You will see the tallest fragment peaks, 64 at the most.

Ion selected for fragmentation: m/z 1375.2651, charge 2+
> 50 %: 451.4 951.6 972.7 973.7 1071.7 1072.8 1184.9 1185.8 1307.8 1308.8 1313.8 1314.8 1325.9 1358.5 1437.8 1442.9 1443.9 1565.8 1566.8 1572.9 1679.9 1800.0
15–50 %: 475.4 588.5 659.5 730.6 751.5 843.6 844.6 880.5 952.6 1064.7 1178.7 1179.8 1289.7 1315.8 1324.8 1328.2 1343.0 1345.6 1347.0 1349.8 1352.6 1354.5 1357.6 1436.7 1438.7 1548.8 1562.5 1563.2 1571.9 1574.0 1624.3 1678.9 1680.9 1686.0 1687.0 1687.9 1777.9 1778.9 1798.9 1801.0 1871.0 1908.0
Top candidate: [TMTpro]-VAIAALEVLEEENLAENADK[TMTpro]
Match confidence: strong
Close rivals: none in contention
Mods: a TMTpro tag on the N-terminus and a TMTpro tag on K20
Formula: C108[13C]14H203N25[15N]4O41
Precursor mass error: +4.1 ppm
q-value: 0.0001
Taxon: Homo sapiens
Order not fixed by the main ion series: V1-A2, N17-D19
Peak annotations: y1 (451.4) | b2 (475.4) | b3 (588.5) | b4 (659.5) | b5 (730.6) | y4 (751.5) | b6 (843.6) | y5 (880.5) | y6 (951.6) | y6 iso1 (952.6) | b7 (972.7) | b7 iso1 (973.7) | y7 (1064.7) | b8 (1071.7) | y8 (1178.7) | b9 (1184.9) | y9-H2O (1289.7) | y9 (1307.8) | y9 iso1 (1308.8) | b10 (1313.8) | y10 (1436.7) | b11 (1442.9) | b11 iso1 (1443.9) | y11 (1565.8) | y11 iso1 (1566.8) | b12 (1571.9) | y12 (1678.9) | b13 (1686.0) | y13 (1777.9)

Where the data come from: The sample under study is from Homo sapiens. The proteins had been digested by trypsin. Mass spectrometer Orbitrap Fusion Lumos, fragmentation CID. The fragment scans are low resolution (about ±0.5 m/z).